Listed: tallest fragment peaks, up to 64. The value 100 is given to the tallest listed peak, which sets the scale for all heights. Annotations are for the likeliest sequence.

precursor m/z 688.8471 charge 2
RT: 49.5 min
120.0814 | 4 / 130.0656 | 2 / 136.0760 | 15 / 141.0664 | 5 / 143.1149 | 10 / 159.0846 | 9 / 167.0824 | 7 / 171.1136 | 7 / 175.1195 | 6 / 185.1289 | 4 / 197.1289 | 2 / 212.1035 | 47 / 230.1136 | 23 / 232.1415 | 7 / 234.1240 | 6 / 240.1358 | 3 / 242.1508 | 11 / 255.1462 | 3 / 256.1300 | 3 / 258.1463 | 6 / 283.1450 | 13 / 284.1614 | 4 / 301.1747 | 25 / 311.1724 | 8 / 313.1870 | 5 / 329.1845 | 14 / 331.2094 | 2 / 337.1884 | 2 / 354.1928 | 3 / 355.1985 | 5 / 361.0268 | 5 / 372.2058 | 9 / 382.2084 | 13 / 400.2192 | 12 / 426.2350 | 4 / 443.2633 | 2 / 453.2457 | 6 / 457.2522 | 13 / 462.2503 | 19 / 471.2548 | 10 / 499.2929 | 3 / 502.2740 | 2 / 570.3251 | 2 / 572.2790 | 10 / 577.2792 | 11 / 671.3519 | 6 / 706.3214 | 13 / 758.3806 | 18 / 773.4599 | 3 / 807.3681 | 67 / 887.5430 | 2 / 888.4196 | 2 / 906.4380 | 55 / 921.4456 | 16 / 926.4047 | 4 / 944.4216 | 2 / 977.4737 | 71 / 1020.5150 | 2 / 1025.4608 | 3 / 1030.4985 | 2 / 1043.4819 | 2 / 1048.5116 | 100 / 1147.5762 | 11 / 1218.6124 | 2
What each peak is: {"1048.51": "y10+", "977.47": "y9+", "807.37": "y7+", "906.44": "y8+", "212.10": "b3-H2O+", "230.11": "b3+", "462.25": "y4+", "329.18": "b4+", "706.32": "y6+", "382.21": "b5-H2O+", "400.22": "b5+", "242.15": "int. AVA", "1147.58": "y11+", "577.28": "y5+", "471.25": "b6+", "311.17": "b4-H2O+", "171.11": "int. AV", "232.14": "y2+", "175.12": "y1+", "453.25": "b6-H2O+", "258.15": "int. SAV", "141.07": "b2-H2O+", "313.19": "int. AVAA", "240.14": "int. SAV-H2O", "1030.50": "y10-H2O+", "1218.61": "y12+", "331.21": "y3+", "570.33": "b7+", "443.26": "a6+", "888.42": "y8-H2O+"}
Peptide: ASAVAAVTEDMVGR, 99%
Calculated mass: 1375.6766 Da | Explained intensity: 71% | Bond coverage: 12 of 13 | Taxon: Brucella abortus | Precursor neutral mass: 1375.680 Da | Stretches of unproven order: A1-S2
Likely interfering peptide: NFENHTISVVYSVDQGPR/3 at m/z 688.01, with y4+ 457.25, y5+ 572.28, y6+ 671.35, y7+ 758.38, y8+ 921.45, y9+ 1020.52

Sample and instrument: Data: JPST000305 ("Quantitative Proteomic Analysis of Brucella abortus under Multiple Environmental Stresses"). Sample origin: Brucella abortus. Sample details: strain: 104-M; material: cells. Cleaved with trypsin. Instrument used: Q Exactive.